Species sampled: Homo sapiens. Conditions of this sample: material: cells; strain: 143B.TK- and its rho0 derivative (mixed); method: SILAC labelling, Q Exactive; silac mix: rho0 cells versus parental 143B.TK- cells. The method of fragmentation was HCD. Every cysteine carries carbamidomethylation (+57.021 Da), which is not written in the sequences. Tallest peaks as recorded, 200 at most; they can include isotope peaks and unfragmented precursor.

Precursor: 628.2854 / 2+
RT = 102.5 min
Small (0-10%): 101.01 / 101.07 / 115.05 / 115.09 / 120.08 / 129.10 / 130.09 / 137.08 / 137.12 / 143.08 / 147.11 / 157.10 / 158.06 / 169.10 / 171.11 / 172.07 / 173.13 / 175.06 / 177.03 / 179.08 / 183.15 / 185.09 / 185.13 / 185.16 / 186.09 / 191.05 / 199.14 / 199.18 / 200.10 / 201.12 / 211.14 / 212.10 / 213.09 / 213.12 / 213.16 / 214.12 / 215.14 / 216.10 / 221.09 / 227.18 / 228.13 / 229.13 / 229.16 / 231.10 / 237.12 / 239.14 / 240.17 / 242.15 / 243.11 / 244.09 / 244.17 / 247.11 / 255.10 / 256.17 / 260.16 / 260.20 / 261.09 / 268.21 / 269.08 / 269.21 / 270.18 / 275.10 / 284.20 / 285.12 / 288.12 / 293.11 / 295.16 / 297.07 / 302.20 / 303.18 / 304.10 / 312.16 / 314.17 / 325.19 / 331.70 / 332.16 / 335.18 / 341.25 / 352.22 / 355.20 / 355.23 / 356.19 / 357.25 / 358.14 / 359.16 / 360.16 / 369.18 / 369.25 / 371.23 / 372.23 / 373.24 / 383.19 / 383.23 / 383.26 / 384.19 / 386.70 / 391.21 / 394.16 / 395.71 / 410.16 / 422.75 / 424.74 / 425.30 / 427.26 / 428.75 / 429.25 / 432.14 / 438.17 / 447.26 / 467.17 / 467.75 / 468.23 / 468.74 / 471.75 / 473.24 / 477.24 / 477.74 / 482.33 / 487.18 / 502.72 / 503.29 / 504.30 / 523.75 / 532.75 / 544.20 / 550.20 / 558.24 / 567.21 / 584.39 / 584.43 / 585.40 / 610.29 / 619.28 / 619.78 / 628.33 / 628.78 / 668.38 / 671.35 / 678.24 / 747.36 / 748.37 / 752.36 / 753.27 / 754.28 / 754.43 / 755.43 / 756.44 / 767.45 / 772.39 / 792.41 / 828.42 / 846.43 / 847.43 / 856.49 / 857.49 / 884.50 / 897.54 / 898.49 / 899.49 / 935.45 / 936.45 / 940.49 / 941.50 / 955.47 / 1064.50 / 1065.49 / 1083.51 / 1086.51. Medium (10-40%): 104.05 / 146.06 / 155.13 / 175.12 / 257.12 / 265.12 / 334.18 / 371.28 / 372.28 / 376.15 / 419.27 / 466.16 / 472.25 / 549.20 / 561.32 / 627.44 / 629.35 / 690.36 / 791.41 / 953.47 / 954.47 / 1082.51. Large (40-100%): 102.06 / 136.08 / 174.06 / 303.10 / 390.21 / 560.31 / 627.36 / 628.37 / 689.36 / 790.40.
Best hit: [Acetyl]-MEYTEGISQR 99%
Modifications: acetylation on the N-terminus | Elemental formula: C52H82N14O20S | Calculated monoisotopic mass: 1254.5551 Da | Precursor mass error: +1.0 ppm | Matched intensity: 53% | Cleavages seen: 9 of 9 | Source protein: Mitochondrial fission factor (MFF, Q9GZY8) | Residues: 37-46 | Protein's organism: Homo sapiens | Residues whose order the peaks leave open: none
What each peak is: 101.07 is Q immonium | 102.06 is E immonium | 104.05 is M immonium | 136.08 is Y immonium | 137.08 is Y immonium M+1 | 146.06 is a1 | 171.11 is int GI | 173.13 is int IS-CO | 174.06 is b1 | 175.06 is b1 M+1 | 175.12 is y1 | 201.12 is int IS | 213.09 is int TE-H2O | 216.10 is int SQ | 231.10 is int TE | 237.12 is int YT-CO | 247.11 is int YT-H2O | 265.12 is int YT | 275.10 is a2 | 288.12 is int TEG | 293.11 is int EY | 303.10 is b2 | 303.18 is y2 | 304.10 is b2 M+1 | 376.15 is int EYT-H2O | 386.70 is y7-H2O(2+) | 390.21 is y3 | 391.21 is y3 M+1 | 394.16 is int EYT | 395.71 is y7(2+) | 438.17 is a3 | 466.16 is b3 | 467.17 is b3 M+1 | 468.23 is y8-H2O(2+) | 468.74 is y8-H2O(2+) M+1 | 477.24 is y8(2+) | 477.74 is y8(2+) M+1 | 503.29 is y4 | 504.30 is y4 M+1 | 532.75 is y9-H2O(2+) | 549.20 is b4-H2O | 550.20 is b4-H2O M+1 | 560.31 is y5 | 561.32 is y5 M+1 | 567.21 is b4 | 619.28 is p-H2O(2+) | 619.78 is p-H2O(2+) M+1 | 671.35 is y6-H2O | 678.24 is b5-H2O | 689.36 is y6 | 690.36 is y6 M+1 | 753.27 is b6 | 754.28 is b6 M+1 | 772.39 is y7-H2O | 790.40 is y7 | 791.41 is y7 M+1 | 792.41 is y7 M+2 | 935.45 is y8-H2O | 936.45 is y8-H2O M+1 | 953.47 is y8 | 954.47 is y8 M+1 | 955.47 is y8 M+2 | 1064.50 is y9-H2O | 1065.49 is y9-NH3 | 1082.51 is y9 | 1083.51 is y9 M+1